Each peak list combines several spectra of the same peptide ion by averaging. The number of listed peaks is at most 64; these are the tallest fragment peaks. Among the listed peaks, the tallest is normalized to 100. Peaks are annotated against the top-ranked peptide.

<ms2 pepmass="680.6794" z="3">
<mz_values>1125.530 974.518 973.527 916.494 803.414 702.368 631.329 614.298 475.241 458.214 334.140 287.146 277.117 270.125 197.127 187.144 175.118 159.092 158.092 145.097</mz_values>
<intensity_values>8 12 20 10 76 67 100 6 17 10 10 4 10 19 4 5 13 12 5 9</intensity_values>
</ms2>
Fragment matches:
y1-17 158.092
W immonium 159.092
y1 175.118
int(FE) 277.117
int(FEG) 334.140
y3-17 458.214
y3 475.241
y5-17 614.298
y5 631.329
y6 702.368
y7 803.414
y8 916.494
y9 973.527
y9 isotope 974.518
Matches:
1) SK(+4)QWEGAFEGLTAGVNWR: 90%

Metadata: The sample was taken from Escherichia coli. The fragmentation method was HCD.